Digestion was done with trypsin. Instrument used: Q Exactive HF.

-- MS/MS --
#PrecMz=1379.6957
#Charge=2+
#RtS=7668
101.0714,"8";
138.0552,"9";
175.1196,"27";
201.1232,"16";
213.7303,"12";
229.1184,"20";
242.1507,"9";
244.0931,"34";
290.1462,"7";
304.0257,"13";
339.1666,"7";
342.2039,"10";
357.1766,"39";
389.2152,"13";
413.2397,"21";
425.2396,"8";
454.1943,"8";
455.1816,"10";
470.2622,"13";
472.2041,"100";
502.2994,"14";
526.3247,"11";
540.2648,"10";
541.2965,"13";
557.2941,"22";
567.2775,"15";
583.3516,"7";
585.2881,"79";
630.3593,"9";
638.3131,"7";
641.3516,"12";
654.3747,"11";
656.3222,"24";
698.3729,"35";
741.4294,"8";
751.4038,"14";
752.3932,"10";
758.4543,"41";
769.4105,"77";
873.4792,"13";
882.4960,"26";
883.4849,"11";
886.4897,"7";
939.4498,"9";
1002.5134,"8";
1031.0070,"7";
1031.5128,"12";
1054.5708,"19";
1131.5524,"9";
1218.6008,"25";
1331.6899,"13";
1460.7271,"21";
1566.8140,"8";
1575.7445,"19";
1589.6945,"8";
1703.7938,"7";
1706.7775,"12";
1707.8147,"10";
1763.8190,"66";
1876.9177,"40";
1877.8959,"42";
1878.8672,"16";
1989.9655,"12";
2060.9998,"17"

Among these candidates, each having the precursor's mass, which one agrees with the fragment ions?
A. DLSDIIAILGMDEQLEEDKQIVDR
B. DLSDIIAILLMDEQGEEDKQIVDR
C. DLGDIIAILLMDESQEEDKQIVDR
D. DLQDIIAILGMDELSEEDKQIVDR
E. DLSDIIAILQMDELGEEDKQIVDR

(D)
b and y ions with a match: 10 for A, 10 for B, 13 for C, 26 for D and 10 for E.

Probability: 99%
Labelled peaks: 101.0714: immonium Q, 175.1196: y1, 201.1232: a2, 229.1184: b2, 242.1507: internal LQ, 244.0931: internal QD, 290.1462: y2, 339.1666: b3-H2O, 342.2039: internal DII, 357.1766: b3, 389.2152: y3, 413.2397: internal DIIA, 454.1943: b4-H2O, 455.1816: b4-NH3, 470.2622: internal LQDI, 472.2041: b4, 502.2994: y4, 557.2941: a5, 567.2775: b5-H2O, 585.2881: b5, 630.3593: y5, 698.3729: b6, 741.4294: y6-NH3, 751.4038: b7-H2O, 752.3932: b7-NH3, 758.4543: y6, 769.4105: b7, 873.4792: y7, 882.4960: b8, 1002.5134: y8, 1031.0070: y18++, 1031.5128: y18++ isotope, 1131.5524: y9, 1218.6008: y10, 1331.6899: y11, 1460.7271: y12, 1575.7445: y13, 1706.7775: y14, 1763.8190: y15, 1876.9177: y16, 1989.9655: y17, 2060.9998: y18